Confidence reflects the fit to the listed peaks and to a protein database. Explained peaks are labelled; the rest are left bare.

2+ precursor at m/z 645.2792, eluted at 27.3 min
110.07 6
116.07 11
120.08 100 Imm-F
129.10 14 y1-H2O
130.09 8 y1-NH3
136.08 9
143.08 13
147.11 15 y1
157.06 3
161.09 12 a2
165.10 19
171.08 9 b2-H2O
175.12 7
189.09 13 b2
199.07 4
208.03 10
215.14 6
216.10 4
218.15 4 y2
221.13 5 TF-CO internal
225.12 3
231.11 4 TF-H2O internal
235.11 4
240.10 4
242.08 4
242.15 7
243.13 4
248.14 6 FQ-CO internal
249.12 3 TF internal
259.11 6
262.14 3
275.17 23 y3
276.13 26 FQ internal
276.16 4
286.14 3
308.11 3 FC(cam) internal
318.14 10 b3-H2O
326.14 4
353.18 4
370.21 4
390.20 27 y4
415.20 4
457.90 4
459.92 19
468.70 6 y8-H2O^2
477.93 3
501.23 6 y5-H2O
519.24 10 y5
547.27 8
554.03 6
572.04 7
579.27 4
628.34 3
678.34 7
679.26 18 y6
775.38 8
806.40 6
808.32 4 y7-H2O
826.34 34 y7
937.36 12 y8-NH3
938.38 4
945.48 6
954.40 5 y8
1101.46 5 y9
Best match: STFQFC(cam)EN(deam)GAK (prob. 99%)
PTMs: carbamidomethylation on C6 and deamidation on N8
Elemental formula: C55H80N14O20S
Calculated monoisotopic mass: 1288.5394 Da
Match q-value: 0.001
Order taken from the database: S1-T2

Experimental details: Protease: trypsin. Fragmentation by HCD; spectra measured on Q Exactive.